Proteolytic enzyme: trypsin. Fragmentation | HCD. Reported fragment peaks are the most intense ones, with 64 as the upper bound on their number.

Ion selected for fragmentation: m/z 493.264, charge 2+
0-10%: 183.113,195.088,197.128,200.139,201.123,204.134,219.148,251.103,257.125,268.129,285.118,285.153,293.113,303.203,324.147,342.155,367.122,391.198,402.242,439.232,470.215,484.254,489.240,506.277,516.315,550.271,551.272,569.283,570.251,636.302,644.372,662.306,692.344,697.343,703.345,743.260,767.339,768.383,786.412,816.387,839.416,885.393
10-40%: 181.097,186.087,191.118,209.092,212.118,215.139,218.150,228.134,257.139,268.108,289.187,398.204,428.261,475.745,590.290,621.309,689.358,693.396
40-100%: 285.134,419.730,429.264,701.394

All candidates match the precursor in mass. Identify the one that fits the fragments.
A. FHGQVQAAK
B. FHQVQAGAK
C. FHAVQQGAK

Candidate A: FHGQVQAAK.

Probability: 0.99
Annotated peaks: {"y2-H2O+": 200.139, "y2-NH3+": 201.123, "y2+": 218.150, "a2+": 257.139, "b2+": 285.134, "int. GQV": 285.153, "y3+": 289.187, "b3-H2O+": 324.147, "b3+": 342.155, "y8++": 419.730, "b4+": 470.215, "precursor-H2O++": 484.254, "y5+": 516.315, "b5-H2O+": 551.272, "b5+": 569.283, "y6+": 644.372, "b6+": 697.343, "y7+": 701.394, "b7+": 768.383, "b8+": 839.416}